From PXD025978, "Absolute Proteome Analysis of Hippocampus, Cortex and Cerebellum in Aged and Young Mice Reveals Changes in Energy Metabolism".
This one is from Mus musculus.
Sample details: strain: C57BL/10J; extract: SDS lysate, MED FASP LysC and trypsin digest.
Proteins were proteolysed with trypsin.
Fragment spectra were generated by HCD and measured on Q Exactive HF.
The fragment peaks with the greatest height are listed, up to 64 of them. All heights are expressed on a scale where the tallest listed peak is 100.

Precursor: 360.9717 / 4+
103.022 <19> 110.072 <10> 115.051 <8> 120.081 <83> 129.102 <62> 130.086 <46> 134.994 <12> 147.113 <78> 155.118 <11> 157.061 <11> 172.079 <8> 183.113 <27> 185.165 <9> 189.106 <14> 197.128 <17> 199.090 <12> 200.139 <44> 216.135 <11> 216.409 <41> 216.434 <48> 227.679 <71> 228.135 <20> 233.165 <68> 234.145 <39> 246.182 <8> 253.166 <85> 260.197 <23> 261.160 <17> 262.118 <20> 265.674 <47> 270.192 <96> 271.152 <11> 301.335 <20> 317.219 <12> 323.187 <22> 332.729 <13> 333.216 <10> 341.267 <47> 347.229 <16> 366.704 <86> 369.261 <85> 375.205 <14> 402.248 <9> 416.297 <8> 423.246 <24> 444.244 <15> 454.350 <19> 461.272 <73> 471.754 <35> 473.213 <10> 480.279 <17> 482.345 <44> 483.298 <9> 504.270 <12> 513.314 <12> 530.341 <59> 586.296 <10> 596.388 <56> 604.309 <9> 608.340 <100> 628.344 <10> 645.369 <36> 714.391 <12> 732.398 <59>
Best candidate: LRVLNLSDNRLK
How sure: 0.99
Modified residues: none | Formula: C62H113N21O18 | Calculated monoisotopic mass: 1439.8572 Da | Precursor error: +0.3 ppm | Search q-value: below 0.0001 | Source protein: Leucine-rich repeat-containing protein 7 (Lrrc7, Q80TE7) | Neutral mass: 1439.858 Da | Order not shown by the fragments: L1-R2
Peak labels:
y1-H2O 129.102
y1-NH3 130.086
y1 147.113
y3-NH3²⁺ 200.139
internal LN 228.135
b4-NH3²⁺ 233.165
b2-NH3 253.166
y2 260.197
y4²⁺ 265.674
b2 270.192
internal NR 271.152
y5²⁺ 323.187
a3 341.267
y6²⁺ 366.704
b3 369.261
y3 416.297
y7²⁺ 423.246
a4 454.350
y8-NH3²⁺ 471.754
internal SDNR 473.213
b4 482.345
y4-NH3 513.314
y4 530.341
b5 596.388
y5-NH3 628.344
y5 645.369
y6-H2O 714.391
y6 732.398